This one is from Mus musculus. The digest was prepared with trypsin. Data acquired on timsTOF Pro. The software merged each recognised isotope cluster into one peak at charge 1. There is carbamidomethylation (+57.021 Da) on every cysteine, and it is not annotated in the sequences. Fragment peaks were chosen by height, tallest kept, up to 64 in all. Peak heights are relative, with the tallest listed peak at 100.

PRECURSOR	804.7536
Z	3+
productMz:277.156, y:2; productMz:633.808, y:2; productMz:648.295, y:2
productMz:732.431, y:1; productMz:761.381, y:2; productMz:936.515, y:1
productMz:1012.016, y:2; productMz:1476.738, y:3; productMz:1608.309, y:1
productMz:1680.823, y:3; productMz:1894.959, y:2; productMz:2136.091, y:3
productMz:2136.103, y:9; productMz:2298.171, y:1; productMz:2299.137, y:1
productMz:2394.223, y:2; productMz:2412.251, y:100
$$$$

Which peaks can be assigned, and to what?
y5	648.295
y6 +L	761.381
y10^2+	633.808
y12 +PI	1476.738
y14 +GF	1680.823
y15 +K(+86.04)	1894.959
y16^2+ +Q	1012.016
y17 +L	2136.103
y18 +Y	2299.137
b2 +IY	277.156
b5 +LQK(+86.04)	732.431
b7 +GF	936.515
precursor	2412.251

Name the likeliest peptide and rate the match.
* IYLQK(+86.04)GFPIKDDFLEQSER (confidence 90%)

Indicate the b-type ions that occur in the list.
b2, b5 and b7.

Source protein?
Alpha-2-antiplasmin (Serpinf2, Q61247), residues 166 to 184.